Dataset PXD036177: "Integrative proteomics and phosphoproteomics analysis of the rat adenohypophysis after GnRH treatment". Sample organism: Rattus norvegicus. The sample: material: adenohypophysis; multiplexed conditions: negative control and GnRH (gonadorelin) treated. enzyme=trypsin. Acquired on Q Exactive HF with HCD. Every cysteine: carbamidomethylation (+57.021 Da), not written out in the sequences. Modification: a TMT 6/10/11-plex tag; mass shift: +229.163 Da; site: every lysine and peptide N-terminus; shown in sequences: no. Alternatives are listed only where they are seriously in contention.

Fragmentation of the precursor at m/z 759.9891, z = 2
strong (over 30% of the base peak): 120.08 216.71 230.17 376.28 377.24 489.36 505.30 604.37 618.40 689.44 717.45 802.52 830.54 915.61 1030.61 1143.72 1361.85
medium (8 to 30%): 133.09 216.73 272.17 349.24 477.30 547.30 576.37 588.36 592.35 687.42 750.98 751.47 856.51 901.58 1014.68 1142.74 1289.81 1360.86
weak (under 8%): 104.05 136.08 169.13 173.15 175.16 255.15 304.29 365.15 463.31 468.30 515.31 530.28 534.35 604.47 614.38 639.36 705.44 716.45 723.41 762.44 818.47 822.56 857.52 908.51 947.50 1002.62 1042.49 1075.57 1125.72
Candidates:
1. FQVLLAELK (0.99)
Modified residues: only the fixed ones
Formula: C67[13C]8H125N13[15N]2O17
Monoisotopic mass: 1517.9587 Da
Matched intensity: 72%
Bond coverage: 8 of 8
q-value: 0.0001
Observed mass: 1517.964 Da
Peak identities: 120.08 is imm(F), 230.17 is cleaved tag, 349.24 is a1+, 376.28 is y1+, 377.24 is b1+, 477.30 is a2+, 489.36 is y2+, 505.30 is b2+, 576.37 is a3+, 604.37 is b3+, 618.40 is y3+, 689.44 is y4+, 717.45 is b4+, 750.98 is precursor-H2O++, 751.47 is precursor-NH3++, 802.52 is y5+, 830.54 is b5+, 901.58 is b6+, 915.61 is y6+, 1002.62 is a7+, 1014.68 is y7+, 1030.61 is b7+, 1125.72 is y8-NH3+, 1142.74 is y8+